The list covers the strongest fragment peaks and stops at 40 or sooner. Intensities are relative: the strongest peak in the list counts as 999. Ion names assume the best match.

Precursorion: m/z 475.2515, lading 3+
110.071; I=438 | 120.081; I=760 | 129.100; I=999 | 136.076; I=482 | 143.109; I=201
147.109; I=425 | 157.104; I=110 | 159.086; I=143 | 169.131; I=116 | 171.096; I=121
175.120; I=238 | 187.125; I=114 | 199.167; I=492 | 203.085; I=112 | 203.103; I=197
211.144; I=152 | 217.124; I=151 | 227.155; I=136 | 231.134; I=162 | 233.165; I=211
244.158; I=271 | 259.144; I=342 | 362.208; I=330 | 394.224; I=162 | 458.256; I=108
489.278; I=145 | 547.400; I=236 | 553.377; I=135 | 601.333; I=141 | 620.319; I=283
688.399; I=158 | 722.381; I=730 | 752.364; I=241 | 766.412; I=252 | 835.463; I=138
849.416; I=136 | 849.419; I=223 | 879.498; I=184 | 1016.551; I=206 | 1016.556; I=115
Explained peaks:
m/z 766.412: y(6)
m/z 879.498: y(7) +I
m/z 1016.551: y(8) +H
m/z 458.256: y(4)-NH3
m/z 233.165: a(2)
m/z 110.071: immonium H
m/z 120.081: immonium F
m/z 136.076: immonium Y
Candidates, best first: {"LFM[Oxidation]HIYQTNLK": "likely, 75%"}
Precursor neutral mass: 1422.733 Da

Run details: Protein cleavage by trypsin.